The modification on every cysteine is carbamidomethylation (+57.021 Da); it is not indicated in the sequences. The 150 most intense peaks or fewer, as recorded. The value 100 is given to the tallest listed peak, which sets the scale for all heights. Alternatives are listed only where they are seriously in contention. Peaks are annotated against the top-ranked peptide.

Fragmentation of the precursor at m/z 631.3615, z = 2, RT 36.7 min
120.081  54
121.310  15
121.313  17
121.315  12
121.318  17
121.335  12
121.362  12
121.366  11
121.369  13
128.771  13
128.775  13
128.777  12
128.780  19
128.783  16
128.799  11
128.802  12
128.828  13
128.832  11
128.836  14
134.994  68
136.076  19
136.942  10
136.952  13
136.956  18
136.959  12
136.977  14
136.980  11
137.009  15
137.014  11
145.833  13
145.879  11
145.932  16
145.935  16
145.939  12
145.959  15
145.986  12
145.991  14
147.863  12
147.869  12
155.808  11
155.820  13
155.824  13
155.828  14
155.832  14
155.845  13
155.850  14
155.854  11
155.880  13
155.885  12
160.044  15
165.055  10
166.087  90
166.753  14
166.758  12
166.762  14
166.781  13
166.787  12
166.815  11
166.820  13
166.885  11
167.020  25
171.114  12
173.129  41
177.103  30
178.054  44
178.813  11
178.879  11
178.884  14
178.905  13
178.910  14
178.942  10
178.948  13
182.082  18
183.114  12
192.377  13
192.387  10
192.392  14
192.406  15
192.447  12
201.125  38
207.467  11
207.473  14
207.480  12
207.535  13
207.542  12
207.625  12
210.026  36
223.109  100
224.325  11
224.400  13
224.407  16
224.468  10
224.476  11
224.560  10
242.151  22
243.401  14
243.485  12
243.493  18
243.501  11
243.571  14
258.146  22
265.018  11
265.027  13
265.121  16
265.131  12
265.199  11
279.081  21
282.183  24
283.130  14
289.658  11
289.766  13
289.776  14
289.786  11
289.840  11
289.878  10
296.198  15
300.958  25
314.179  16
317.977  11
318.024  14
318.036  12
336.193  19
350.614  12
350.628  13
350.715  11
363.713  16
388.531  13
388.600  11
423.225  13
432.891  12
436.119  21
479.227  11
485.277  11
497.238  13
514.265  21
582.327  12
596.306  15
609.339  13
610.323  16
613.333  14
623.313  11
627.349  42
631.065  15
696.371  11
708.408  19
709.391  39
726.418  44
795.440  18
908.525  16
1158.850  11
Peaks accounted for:
y1	166.087
y2	223.109
y3	336.193
y4	423.225
b2	242.151
b5	514.265
b6	627.349
b7	726.418
b5-NH3	497.238
b6-H2O	609.339
b6-NH3	610.323
b7-H2O	708.408
b7-NH3	709.391
b9-H2O	908.525
internal SLG	258.146
immonium F	120.081
Proposed peptide: IQGNTLVLSLGF (confidence 99%)
Molecular formula: C58H96N14O17
Intensity explained: 22%
Neutral mass: 1260.708 Da
Termini: one end was not made by the enzyme
Stretches of unproven order: I1-Q2, G3-T5

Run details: Taxon: Candidatus Kuenenia stuttgartensis. French press lysis, SEC (Superdex 200, 100 mM ammonium bicarbonate), GAPDH internal standard, DTT/IAA, trypsin digestion, C18 desalting, nano-LC-MS/MS on Orbitrap Fusion, 60 min gradient. Sample details: run type: fraction series; strain: CSTR1; material: cell extract; extract: size exclusion fraction F3 (0.5 mL); fraction: F3. The protease here was trypsin. Precursors were fragmented using HCD; instrument: Orbitrap Fusion.